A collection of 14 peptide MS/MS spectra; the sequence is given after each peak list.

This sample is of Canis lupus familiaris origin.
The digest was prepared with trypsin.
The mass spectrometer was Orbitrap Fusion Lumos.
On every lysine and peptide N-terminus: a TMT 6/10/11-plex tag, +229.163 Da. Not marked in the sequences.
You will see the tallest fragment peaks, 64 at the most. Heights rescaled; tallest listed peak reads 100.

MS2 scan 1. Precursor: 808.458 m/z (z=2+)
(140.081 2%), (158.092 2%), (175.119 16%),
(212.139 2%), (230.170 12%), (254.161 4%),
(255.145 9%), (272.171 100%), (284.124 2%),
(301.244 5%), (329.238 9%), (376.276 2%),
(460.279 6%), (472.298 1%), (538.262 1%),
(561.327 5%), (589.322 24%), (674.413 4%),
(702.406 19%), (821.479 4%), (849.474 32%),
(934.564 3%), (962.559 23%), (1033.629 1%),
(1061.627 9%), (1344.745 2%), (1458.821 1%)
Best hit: VMEIFLVPADPR
Certainty: 99%
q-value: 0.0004
Species: Canis lupus
Ion assignments: 272.171 y2, 849.474 b5, 589.322 b3, 962.559 b6, 702.406 b4, 175.119 y1, 230.170 intact tag, 1061.627 b7, 329.238 b1, 255.145 y2-NH3, 460.279 b2, 561.327 a3, 301.244 a1, 254.161 y2-H2O, 821.479 a5, 674.413 a4, 934.564 a6, 284.124 PAD internal, 158.092 y1-NH3, 1344.745 b10, 1033.629 a7, 538.262 y5-NH3

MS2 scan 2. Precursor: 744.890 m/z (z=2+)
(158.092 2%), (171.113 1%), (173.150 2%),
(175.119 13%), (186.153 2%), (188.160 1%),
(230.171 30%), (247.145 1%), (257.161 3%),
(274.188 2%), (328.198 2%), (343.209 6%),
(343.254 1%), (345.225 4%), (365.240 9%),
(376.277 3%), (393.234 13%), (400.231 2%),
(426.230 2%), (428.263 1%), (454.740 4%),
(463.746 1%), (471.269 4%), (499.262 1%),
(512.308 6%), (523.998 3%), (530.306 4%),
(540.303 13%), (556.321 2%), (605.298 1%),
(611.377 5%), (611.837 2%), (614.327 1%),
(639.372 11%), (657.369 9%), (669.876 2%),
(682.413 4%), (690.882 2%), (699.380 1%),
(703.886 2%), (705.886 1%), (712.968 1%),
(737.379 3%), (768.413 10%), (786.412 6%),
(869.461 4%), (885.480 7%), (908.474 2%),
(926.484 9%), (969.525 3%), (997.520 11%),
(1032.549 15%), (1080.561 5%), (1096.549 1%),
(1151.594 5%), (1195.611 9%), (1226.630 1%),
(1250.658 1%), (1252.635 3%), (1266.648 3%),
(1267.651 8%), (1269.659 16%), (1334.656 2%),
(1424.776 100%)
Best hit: YFVETGAM(ox)AVR
Certainty: 99%
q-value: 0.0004
Species: Canis lupus
Ion assignments: 230.171 intact tag, 1032.549 y10-CH4SO, 540.303 b2, 175.119 y1, 393.234 b1, 639.372 b3, 997.520 b7, 768.413 b4, 365.240 a1, 657.369 y7-CH4SO, 926.484 b6, 885.480 y9-CH4SO, 786.412 y8-CH4SO, 512.308 a2, 611.377 a3, 1151.594 b9-CH4SO, 1080.561 b8-CH4SO, 345.225 y3, 869.461 b5, 969.525 a7, 257.161 y2-NH3, 556.321 y6-CH4SO, 158.092 y1-NH3, 274.188 y2, 908.474 b6-H2O, 328.198 y3-NH3, 1250.658 b10-CH4SO, 428.263 y4-CH4SO, 1096.549 y10

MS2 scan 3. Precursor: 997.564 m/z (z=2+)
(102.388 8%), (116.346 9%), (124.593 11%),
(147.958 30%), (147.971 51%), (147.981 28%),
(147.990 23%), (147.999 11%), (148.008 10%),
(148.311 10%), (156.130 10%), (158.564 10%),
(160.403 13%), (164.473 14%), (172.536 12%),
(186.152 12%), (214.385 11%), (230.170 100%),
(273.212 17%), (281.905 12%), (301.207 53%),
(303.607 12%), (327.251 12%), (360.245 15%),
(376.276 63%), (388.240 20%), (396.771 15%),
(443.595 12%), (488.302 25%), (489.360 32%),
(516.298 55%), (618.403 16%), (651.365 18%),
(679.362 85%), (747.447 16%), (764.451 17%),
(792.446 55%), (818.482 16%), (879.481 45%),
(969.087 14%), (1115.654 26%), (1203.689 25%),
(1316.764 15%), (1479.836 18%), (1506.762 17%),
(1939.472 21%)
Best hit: ASQYLSPSIAEEIK
Certainty: 99%
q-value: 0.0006
Ion assignments: 230.170 intact tag, 679.362 b4, 376.276 y1, 516.298 b3, 792.446 b5, 301.207 b1, 879.481 b6, 489.360 y2, 1115.654 y8, 488.302 a3, 388.240 b2, 651.365 a4, 273.212 a1, 764.451 a5, 747.447 y4, 818.482 y5, 618.403 y3, 360.245 a2

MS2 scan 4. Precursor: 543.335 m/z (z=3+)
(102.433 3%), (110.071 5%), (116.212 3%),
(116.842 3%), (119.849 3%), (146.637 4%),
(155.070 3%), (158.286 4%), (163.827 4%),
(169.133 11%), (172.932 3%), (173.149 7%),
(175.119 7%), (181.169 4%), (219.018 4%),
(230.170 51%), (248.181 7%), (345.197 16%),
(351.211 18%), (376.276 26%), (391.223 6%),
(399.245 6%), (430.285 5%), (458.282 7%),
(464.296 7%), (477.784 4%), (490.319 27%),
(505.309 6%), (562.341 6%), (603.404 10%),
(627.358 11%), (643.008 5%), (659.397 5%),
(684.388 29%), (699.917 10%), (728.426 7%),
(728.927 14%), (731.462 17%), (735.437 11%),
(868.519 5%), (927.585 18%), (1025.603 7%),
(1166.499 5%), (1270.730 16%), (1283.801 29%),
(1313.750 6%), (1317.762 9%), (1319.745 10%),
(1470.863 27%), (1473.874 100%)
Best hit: DLSRPVGALNK
Certainty: 99%
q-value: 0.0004
Species: Canis lupus
Ion assignments: 230.170 intact tag, 1283.801 y10, 684.388 b4-NH3, 490.319 y2, 376.276 y1, 927.585 y7, 351.211 b4^2, 731.462 y5, 345.197 b1, 603.404 y3, 458.282 b2, 464.296 y7^2, 1025.603 b8, 391.223 b5-NH3^2, 430.285 a2, 477.784 b7^2

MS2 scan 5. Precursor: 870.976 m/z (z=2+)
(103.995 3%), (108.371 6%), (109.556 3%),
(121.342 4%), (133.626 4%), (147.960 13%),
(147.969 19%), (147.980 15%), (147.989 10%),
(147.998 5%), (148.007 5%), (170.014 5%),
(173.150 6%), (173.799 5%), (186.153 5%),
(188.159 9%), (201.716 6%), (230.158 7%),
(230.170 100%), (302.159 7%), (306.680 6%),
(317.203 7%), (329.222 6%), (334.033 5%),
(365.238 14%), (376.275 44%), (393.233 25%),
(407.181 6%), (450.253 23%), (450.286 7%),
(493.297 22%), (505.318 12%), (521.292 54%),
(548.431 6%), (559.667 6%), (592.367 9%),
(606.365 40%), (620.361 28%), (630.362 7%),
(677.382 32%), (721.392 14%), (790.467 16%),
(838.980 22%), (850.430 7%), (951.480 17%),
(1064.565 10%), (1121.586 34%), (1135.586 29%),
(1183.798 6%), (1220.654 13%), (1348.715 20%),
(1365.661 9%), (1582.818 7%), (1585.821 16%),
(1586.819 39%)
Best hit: YGAVGITEDTEK
Certainty: 99%
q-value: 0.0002
Species: Canis lupus
Ion assignments: 230.170 intact tag, 521.292 b3, 376.275 y1, 606.365 y3, 1121.586 y8, 677.382 b5, 1135.586 b9, 620.361 b4, 393.233 b1, 450.253 b2, 493.297 a3, 1348.715 y11, 951.480 y6, 790.467 b6, 365.238 a1, 721.392 y4, 1220.654 y9, 505.318 y2, 1064.565 y7, 1365.661 b11, 592.367 a4, 850.430 y5

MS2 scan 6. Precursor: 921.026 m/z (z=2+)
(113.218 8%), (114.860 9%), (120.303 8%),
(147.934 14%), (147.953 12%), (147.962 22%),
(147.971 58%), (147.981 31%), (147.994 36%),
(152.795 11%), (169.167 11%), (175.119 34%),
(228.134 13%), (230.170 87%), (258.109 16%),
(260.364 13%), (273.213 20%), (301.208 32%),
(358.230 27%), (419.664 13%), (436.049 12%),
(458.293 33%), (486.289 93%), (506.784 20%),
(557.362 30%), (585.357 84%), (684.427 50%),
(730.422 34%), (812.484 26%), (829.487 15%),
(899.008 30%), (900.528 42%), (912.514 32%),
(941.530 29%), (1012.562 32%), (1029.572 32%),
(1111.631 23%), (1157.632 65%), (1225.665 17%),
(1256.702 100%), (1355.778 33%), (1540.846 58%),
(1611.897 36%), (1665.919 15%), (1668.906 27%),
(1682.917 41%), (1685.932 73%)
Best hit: AGQVVQEAVGGLQTVR
Certainty: 99%
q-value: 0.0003
Species: Canis lupus
Ion assignments: 1256.702 y12, 486.289 b3, 230.170 intact tag, 585.357 b4, 1157.632 y11, 1540.846 y15, 684.427 b5, 900.528 y9, 730.422 y7, 175.119 y1, 458.293 a3, 1355.778 y13, 1029.572 y10, 301.208 b1, 912.514 prec-NH3^2, 1012.562 b8, 557.362 a4, 941.530 b7, 358.230 b2, 812.484 b6, 1111.631 b9, 273.213 a1, 1225.665 b11, 258.109 QE internal, 829.487 y8, 228.134 QV internal

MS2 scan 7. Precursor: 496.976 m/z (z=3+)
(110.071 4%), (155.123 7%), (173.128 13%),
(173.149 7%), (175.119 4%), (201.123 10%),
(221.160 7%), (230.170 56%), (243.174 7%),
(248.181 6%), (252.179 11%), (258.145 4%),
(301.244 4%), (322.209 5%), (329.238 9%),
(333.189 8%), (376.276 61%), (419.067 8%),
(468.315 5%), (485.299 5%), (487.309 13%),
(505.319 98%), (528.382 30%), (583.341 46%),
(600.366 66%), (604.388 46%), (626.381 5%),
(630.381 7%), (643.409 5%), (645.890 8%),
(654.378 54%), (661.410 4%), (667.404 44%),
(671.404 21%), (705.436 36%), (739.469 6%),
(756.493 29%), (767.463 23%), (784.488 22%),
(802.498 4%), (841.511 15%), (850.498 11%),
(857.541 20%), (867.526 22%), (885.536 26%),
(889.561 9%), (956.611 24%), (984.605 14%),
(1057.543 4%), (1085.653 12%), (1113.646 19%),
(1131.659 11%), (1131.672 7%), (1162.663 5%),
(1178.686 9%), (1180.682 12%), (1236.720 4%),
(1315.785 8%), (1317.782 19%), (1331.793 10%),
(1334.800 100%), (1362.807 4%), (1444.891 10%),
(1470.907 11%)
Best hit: VRDALTVEK
Certainty: 99%
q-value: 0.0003
Ion assignments: 505.319 y2, 600.366 b3, 376.276 y1, 230.170 intact tag, 654.378 b4-NH3, 583.341 b3-NH3, 604.388 y3, 705.436 y4, 756.493 a5, 885.536 b6, 956.611 a7, 767.463 b5-NH3, 784.488 b5, 867.526 b6-H2O, 671.404 b4, 857.541 a6, 1113.646 b8, 984.605 b7, 487.309 y2-H2O, 173.128 TV-CO internal, 1085.653 a8, 201.123 TV internal, 889.561 y6, 329.238 b1, 243.174 b2^2, 643.409 a4, 468.315 b2-NH3, 301.244 a1

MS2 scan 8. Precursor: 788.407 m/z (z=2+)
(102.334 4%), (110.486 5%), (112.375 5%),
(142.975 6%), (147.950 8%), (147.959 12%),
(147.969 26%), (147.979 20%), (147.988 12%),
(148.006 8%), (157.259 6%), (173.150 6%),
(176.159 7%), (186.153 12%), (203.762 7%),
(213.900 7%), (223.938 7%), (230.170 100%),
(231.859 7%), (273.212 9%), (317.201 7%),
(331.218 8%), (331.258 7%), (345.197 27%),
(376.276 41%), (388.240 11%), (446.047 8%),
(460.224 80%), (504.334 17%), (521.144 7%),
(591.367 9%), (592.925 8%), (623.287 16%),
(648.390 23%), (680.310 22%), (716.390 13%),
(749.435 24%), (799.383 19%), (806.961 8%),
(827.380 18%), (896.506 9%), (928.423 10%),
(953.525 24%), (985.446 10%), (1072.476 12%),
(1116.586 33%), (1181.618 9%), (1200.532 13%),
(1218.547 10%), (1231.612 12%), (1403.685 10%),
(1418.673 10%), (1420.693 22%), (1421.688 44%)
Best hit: DDYGFTGSQK
Certainty: 99%
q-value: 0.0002
Ion assignments: 230.170 intact tag, 460.224 b2, 376.276 y1, 1116.586 y8, 345.197 b1, 749.435 y5, 953.525 y7, 648.390 y4, 680.310 b4, 799.383 a5, 827.380 b5, 504.334 y2, 623.287 b3, 1200.532 b9, 1231.612 y9, 1072.476 b8, 928.423 b6, 985.446 b7, 591.367 y3, 896.506 y6, 317.201 a1

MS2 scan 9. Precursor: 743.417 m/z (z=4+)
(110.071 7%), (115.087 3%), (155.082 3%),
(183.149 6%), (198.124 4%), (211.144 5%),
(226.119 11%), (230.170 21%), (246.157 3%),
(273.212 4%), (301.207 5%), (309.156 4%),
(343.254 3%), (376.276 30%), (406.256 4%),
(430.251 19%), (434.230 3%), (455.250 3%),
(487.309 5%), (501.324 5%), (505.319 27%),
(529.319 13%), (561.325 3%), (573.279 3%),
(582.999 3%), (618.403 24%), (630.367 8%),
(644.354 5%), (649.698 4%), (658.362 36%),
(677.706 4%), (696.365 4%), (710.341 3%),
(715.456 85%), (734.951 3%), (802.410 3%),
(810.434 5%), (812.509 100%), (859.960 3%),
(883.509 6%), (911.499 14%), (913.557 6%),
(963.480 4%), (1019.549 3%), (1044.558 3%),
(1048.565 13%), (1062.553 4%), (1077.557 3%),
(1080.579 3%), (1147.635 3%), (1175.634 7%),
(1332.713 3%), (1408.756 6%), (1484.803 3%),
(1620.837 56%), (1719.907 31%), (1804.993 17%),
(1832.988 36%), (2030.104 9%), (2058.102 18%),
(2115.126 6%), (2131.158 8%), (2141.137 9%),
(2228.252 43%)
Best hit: AEVEPGVHFGRPDVLPQTPPLEK
Certainty: 99%
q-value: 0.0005
Species: Canis lupus
Ion assignments: 812.509 y5, 715.456 y4, 1620.837 b13, 658.362 b4, 1832.988 b15, 1719.907 b14, 376.276 y1, 505.319 y2, 618.403 y3, 230.170 intact tag, 430.251 b2, 2058.102 b17, 1804.993 a15, 911.499 b7, 529.319 b3, 1048.565 b8, 226.119 PQ internal, 2030.104 a17, 2141.137 b18-H2O, 630.367 a4, 110.071 immonium H, 183.149 LP-CO internal, 883.509 a7, 913.557 y6, 1408.756 b11, 487.309 y2-H2O, 301.207 b1, 211.144 LP internal, 501.324 a3, 273.212 a1, 198.124 PQ-CO internal, 696.365 b11-NH3^2, 802.410 b13-NH3^2, 155.082 PG internal, 561.325 y8-NH3^2

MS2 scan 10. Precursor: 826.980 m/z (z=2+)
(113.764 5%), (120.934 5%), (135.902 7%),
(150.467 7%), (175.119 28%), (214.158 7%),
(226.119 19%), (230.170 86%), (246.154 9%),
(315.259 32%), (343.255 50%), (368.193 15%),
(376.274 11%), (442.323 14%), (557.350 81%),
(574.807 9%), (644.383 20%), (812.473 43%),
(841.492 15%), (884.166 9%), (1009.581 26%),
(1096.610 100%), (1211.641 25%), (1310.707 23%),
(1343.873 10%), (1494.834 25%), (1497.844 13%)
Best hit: LVDSPAPQAAVTVR
Certainty: 90%
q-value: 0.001
Ion assignments: 1096.610 y11, 230.170 intact tag, 557.350 b3, 343.255 b1, 812.473 b6, 315.259 a1, 175.119 y1, 1009.581 y10, 1211.641 y12, 1310.707 y13, 644.383 b4, 226.119 PQ internal, 841.492 y8, 368.193 APQA internal, 442.323 b2

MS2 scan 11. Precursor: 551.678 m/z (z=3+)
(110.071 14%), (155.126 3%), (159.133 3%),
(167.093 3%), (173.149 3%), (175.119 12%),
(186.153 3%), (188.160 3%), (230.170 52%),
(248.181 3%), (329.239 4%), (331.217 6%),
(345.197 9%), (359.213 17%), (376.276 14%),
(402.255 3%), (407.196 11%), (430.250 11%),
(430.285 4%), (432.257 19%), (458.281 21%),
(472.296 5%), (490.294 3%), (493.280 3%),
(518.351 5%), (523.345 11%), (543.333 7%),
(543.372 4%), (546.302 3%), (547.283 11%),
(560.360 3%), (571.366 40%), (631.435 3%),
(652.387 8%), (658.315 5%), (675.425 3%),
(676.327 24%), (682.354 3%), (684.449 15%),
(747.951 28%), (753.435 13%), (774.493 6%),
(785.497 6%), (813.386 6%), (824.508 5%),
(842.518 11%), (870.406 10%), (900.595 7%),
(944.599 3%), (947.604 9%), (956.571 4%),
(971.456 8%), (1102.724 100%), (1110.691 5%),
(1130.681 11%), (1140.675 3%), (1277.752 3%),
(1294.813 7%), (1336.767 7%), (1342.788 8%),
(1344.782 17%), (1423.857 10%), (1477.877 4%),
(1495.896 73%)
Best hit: EALKTEFK
Certainty: 99%
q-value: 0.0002
Ion assignments: 230.170 intact tag, 359.213 b1, 376.276 y1, 753.435 y4, 430.250 b2, 1130.681 b6, 523.345 y2, 652.387 y3, 1294.813 y7, 543.333 b3, 900.595 b4, 331.217 a1, 1110.691 y5, 1277.752 b7, 402.255 a2

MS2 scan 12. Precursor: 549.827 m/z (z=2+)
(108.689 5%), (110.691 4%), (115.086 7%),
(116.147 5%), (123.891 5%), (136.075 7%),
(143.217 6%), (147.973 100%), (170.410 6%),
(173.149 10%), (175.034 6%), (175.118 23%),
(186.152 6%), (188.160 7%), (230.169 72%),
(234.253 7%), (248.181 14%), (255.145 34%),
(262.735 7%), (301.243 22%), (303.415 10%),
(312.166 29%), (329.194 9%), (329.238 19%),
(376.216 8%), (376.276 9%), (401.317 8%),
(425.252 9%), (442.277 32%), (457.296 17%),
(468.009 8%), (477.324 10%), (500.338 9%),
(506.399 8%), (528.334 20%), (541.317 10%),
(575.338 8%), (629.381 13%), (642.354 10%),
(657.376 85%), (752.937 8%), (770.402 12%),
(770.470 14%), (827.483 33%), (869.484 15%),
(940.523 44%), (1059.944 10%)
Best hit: VQAELGPR
Certainty: 99%
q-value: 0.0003
Ion assignments: 657.376 b4, 230.169 intact tag, 255.145 y2-NH3, 827.483 b6, 442.277 y4, 312.166 y3-NH3, 175.118 y1, 301.243 a1, 528.334 b3, 329.238 b1, 457.296 b2, 770.470 b5, 629.381 a4, 541.317 prec-NH3^2, 642.354 y6, 425.252 y4-NH3, 500.338 a3, 329.194 y3

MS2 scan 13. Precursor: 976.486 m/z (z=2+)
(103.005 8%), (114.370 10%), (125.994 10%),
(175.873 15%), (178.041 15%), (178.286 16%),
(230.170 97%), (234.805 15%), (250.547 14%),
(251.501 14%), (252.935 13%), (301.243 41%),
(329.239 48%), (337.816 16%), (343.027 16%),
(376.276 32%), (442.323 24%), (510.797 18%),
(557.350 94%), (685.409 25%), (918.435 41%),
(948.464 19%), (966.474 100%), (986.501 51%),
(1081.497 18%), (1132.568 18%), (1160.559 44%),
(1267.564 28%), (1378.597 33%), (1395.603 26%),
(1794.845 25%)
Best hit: VLDQGEDFPVSEMTR
Certainty: 90%
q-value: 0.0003
Species: Canis lupus
Ion assignments: 966.474 y8, 230.170 intact tag, 557.350 b3, 986.501 b7, 329.239 b1, 301.243 a1, 1378.597 y12-NH3, 1267.564 y11, 685.409 b4, 442.323 b2, 948.464 y8-H2O, 1081.497 y9

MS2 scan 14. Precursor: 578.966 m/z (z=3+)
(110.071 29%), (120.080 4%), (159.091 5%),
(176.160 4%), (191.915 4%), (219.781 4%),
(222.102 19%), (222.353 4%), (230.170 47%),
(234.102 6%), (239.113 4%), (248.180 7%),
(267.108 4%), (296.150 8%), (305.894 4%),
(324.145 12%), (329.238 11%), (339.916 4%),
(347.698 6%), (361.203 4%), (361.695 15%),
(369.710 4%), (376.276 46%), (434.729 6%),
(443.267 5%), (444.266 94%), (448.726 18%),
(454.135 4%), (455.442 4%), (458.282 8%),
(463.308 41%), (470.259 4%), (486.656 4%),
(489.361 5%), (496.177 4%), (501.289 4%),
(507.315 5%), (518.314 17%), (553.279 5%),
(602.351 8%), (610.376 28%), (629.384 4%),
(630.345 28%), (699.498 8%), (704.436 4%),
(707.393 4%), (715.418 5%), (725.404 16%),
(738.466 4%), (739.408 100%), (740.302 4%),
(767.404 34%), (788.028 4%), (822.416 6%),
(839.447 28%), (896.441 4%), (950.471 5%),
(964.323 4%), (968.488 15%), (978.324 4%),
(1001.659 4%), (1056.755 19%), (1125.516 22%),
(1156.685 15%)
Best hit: VDWHENDFSK
Certainty: 99%
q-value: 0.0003
Species: Canis lupus
Ion assignments: 739.408 a4, 444.266 b2, 230.170 intact tag, 376.276 y1, 463.308 y2, 767.404 b4, 110.071 immonium H, 610.376 y3, 839.447 y5, 630.345 b3, 1125.516 b7, 448.726 b5^2, 725.404 y4, 968.488 y6, 324.145 WH internal, 329.238 b1, 296.150 WH-CO internal, 602.351 a3, 822.416 y5-NH3, 950.471 y6-H2O, 159.091 immonium W, 553.279 y7^2, 120.080 immonium F, 239.113 HE-CO internal, 896.441 b5, 707.393 y4-H2O, 496.177 HEND internal, 267.108 HE internal